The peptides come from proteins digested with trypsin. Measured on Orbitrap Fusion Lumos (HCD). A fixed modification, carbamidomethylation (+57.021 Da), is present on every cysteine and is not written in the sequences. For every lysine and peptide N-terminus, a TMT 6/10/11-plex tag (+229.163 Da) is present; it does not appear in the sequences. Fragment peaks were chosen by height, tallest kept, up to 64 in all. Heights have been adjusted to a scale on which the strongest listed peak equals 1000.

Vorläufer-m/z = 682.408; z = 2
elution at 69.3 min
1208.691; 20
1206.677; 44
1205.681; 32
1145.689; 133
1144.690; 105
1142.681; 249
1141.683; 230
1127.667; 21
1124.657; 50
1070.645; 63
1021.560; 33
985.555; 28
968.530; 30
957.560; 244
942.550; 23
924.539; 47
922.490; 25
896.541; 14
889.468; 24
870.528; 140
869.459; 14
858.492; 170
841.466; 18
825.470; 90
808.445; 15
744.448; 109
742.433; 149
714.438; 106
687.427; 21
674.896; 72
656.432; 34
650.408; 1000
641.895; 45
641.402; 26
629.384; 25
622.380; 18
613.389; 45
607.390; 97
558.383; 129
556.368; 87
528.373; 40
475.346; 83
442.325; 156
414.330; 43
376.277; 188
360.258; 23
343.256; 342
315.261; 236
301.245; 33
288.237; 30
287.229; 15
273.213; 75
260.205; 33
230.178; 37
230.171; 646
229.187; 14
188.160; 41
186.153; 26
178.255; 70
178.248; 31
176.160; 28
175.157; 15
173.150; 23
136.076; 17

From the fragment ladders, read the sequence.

From precursor m/z 682.408 and charge 2+, the neutral mass comes to 1362.801 Da.

y series | from C-terminus | start H2O + H+ (19.018):
y1 376.277: +357.259 = K(+229.16)
y2 475.346: +99.069 = V
y3 622.380: +147.034 = M(+15.99)
y ion 808.445: +186.065 = possibly W, or A + D, or E + G (order not shown)
y ion 922.490: +114.045 = N
y ion 1021.560: +99.070 = V
How far from the last y ion to MH+? 342.25 = L/I with the terminal +229.16

The b ions, taken from the N-terminus, build up from a proton (1.007):
b1 343.256: +342.249 = L/I with the terminal +229.16
b2 442.325: +99.069 = V
b3 556.368: +114.043 = N
b4 613.389: +57.021 = G
b5 742.433: +129.044 = E
b6 889.468: +147.035 = M(+15.99)
From the last b ion to the whole peptide (MH+ - H2O): 456.33 = possibly K(+229.16) + V (order not shown)

Matched peptide: IVNGEM[+15.9949]VK. Calculated mass: 1362.795 Da. The masses do not tell L from I, so that choice is not read from the ladders.

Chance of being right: 0.99
Annotated peaks: whole tag at 230.171 | a1 at 315.261 | b1 at 343.256 | y1 at 376.277 | a2 at 414.330 | b2 at 442.325 | y2 at 475.346 | a3 at 528.373 | b3 at 556.368 | y3-CH4SO at 558.383 | b4 at 613.389 | y3 at 622.380 | prec-CH4SO++ at 650.408 | y4-CH4SO at 687.427 | a5 at 714.438 | b5 at 742.433 | y5-CH4SO at 744.448 | y5 at 808.445 | b6-CH4SO at 825.470 | y6-CH4SO at 858.492 | b6 at 889.468 | y6 at 922.490 | b7-CH4SO at 924.539 | y7-CH4SO at 957.560 | y7 at 1021.560